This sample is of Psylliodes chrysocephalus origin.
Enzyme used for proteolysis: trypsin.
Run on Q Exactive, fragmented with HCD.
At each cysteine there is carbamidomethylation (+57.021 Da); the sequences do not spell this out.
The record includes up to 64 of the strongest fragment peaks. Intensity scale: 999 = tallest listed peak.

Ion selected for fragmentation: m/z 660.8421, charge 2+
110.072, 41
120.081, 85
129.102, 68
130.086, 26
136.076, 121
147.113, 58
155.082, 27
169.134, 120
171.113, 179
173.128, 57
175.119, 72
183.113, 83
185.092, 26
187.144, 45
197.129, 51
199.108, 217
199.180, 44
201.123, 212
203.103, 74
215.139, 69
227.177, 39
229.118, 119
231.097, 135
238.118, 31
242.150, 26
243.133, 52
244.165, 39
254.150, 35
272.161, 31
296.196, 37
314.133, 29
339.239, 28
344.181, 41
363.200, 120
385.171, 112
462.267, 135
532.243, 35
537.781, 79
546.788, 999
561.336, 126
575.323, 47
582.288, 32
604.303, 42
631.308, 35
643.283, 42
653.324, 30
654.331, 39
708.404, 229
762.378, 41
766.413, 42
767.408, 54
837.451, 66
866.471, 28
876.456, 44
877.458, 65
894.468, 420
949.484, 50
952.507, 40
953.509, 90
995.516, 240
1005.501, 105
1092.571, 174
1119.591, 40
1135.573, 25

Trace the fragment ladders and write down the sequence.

The precursor's neutral mass is 1319.670 Da, given m/z 660.8421 and charge 2+.

y ladder (C-terminus first), start = water + proton (19.018):
y1 175.119: +156.101 = R
y3 363.200: +188.081 = possibly G + M, or S + T (order not shown)
y4 462.267: +99.067 = V
y5 561.336: +99.069 = V
y6 708.404: +147.068 = F
y7 837.451: +129.047 = E
y8 894.468: +57.017 = G
y9 995.516: +101.048 = T
y10 1092.571: +97.055 = P
Delta mass, final y ion to intact peptide (MH+): 228.11 = possibly D + L/I, or E + V, or M + P (order not shown)

Putting the steps together: <228.11>PTGEFVV<188.081>R. This is not a full sequence.

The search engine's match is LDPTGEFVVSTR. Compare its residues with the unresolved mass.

228.11: LD, 228.111 by calculation
188.081: ST, 188.080 by calculation
Peptide mass: 1319.672 Da (calculated).

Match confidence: confident, 99%
Peak assignments: 546.788 [y10++]; 894.468 [y8]; 995.516 [y9]; 708.404 [y6]; 199.108 [internal PT]; 201.123 [a2]; 171.113 [internal PT-CO]; 1092.571 [y10]; 462.267 [y4]; 561.336 [y5]; 363.200 [y3]; 229.118 [b2]; 385.171 [internal PTGE]; 120.081 [immonium F]; 537.781 [y10-H2O++]; 175.119 [y1]; 837.451 [y7]; 876.456 [y8-H2O]; 604.303 [y11++]; 631.308 [internal PTGEFV]; 532.243 [internal PTGEF]; 314.133 [internal DPT]